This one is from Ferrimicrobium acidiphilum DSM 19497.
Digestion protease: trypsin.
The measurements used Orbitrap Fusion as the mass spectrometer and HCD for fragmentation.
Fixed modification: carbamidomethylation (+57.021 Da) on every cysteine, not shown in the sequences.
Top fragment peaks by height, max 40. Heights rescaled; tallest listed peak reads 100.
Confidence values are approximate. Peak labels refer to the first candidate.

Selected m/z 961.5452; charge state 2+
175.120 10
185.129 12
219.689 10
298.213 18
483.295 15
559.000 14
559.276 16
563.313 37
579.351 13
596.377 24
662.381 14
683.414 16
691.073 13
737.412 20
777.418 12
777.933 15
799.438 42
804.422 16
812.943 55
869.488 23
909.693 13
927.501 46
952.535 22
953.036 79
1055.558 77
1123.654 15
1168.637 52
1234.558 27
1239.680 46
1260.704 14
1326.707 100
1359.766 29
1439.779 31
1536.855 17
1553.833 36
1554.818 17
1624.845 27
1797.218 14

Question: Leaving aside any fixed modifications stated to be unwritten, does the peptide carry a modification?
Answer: The answer is no.

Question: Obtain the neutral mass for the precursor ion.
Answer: A neutral mass of 1921.076 Da follows from (m/z − 1.00728) × 2.

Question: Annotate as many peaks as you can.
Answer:
175.120 y1
563.313 y5
662.381 y6
799.438 y7
927.501 y8
1055.558 y9
1168.637 y10
1239.680 y11
1326.707 y12
1439.779 y13
1553.833 y14
777.418 y14++
1624.845 y15
812.943 y15++
869.488 y16++
185.129 b2
298.213 b3
483.295 b5
596.377 b6
683.414 b7
1123.654 b11
1260.704 b12
1359.766 b13
804.422 y15-NH3++
579.351 b6-NH3
737.412 b8-NH3
952.535 p-H2O++
953.036 p-NH3++

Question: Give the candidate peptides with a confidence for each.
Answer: ALIANLSAIQQHVTTSVR (0.99)

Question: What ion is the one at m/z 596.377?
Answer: The peak at m/z 596.377 is assigned to b6, which represents the first 6 residues (ALIANL), charge 1+.